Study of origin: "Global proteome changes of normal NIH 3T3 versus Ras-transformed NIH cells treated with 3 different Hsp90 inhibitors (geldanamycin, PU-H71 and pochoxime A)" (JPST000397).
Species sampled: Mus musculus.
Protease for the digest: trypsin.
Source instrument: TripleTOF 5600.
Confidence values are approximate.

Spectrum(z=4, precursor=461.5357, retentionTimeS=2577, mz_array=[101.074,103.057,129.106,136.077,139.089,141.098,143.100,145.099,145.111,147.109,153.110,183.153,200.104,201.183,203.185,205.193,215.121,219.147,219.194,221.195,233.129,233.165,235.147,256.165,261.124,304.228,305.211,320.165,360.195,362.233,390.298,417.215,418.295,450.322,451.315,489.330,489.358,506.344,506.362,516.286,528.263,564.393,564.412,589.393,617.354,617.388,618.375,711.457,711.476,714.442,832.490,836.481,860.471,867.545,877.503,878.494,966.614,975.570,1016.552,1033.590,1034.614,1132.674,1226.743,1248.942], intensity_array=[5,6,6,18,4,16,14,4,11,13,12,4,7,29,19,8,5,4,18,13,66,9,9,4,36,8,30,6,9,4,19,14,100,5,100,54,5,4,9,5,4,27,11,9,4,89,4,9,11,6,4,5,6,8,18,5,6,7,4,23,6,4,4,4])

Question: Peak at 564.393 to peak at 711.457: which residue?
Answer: Subtraction gives 147.064, which matches the residue mass of phenylalanine (F) (147.068).

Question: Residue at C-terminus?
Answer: Lysine, i.e. K.

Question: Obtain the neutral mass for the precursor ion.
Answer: Mass (neutral) 1842.114 Da, computed as (m/z − 1.00728) × 4.

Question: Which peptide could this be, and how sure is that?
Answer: {"(+304.21)-LAQPYVGVFLK(+304.21)": 0.99}

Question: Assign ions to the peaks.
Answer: 136.08 -> immonium Y, 233.13 -> internal PY-CO, 256.17 -> internal VGV, 261.12 -> internal PY, 305.21 -> intact tag, 390.30 -> a1, 418.30 -> b1, 451.32 -> y1, 489.33 -> b2, 564.39 -> y2, 589.39 -> a3, 617.39 -> b3, 711.46 -> y3, 714.44 -> b4, 860.47 -> b5-NH3, 867.55 -> y5, 877.50 -> b5, 966.61 -> y6, 1033.59 -> b7, 1226.74 -> y8

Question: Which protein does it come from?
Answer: Lon protease homolog, mitochondrial (Lonp1, Q8CGK3), residues 147 to 157.

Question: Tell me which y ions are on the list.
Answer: y1, y2, y3, y5, y6 and y8.

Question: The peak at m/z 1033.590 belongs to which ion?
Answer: The signal at m/z 1033.590 corresponds to b7, namely the first 7 residues (LAQPYVG), charge 1+.

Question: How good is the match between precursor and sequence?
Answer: Taking 461.5380 as the calculated m/z, the error equals -5.0 ppm.